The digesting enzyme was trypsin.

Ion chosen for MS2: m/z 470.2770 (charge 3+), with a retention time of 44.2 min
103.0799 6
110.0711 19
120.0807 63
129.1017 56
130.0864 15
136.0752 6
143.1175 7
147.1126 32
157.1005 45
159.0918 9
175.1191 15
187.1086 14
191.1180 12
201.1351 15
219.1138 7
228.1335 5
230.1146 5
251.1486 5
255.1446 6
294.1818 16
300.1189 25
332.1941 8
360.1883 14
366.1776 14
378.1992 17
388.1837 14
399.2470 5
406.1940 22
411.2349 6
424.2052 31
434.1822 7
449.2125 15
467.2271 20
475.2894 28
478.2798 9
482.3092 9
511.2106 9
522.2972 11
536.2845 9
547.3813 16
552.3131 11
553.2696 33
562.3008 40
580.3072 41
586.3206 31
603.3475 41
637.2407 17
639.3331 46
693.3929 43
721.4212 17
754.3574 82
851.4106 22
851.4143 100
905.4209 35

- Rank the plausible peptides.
  1. DLHTLLIQTNIK, very strong, 99%

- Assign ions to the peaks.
  110.07: immonium H; 129.10: y1-H2O; 130.09: y1-NH3; 147.11: y1; 366.18: b3; 449.21: b4-H2O; 467.23: b4; 475.29: y4; 552.31: a5; 562.30: b5-H2O; 580.31: b5; 586.32: y5-NH3; 603.35: y5; 693.39: b6

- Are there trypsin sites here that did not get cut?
  Missed cleavages: none.

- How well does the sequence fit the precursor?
  Taking 470.2768 as the calculated m/z, the error equals +0.4 ppm.